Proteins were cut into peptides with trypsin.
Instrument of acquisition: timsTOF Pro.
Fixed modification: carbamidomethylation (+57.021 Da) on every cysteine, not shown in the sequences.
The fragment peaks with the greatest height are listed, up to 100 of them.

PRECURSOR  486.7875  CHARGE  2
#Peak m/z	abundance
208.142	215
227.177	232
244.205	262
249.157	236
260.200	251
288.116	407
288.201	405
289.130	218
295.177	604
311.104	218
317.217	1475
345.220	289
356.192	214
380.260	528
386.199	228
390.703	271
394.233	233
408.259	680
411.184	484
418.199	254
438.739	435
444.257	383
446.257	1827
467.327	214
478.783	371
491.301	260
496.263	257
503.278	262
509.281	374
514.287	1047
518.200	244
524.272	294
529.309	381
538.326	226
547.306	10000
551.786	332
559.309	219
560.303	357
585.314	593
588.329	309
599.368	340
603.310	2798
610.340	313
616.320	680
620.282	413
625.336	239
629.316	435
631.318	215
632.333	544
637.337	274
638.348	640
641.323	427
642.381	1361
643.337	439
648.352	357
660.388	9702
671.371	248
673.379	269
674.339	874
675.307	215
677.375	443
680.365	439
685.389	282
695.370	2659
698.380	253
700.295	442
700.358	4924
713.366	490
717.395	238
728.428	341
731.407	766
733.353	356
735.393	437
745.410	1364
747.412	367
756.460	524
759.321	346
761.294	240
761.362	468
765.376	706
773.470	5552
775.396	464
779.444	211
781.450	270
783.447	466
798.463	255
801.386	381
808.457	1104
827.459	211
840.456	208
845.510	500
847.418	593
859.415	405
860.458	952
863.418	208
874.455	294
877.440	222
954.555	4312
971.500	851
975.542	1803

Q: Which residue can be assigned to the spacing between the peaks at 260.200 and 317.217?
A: The gap equals 57.017 and corresponds to glycine (G), which has a residue mass of 57.021.

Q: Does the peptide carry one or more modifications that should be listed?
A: None to report.

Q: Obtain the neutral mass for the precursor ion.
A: That works out to 971.560 Da: (m/z − 1.00728) × 2.

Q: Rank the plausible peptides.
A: QAIITEGLK [99%]

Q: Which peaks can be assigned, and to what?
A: 260.200 (y2), 288.116 (TEG internal), 295.177 (b3-H2O), 317.217 (y3), 408.259 (b4-H2O), 446.257 (y4), 547.306 (y5), 638.348 (b6-H2O), 642.381 (y6-H2O), 660.388 (y6), 695.370 (b7-H2O), 773.470 (y7), 808.457 (b8-H2O)

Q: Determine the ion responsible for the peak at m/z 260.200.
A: Ion: y2. m/z: 260.200. Corresponds to the last 2 residues (LK), charge 1+.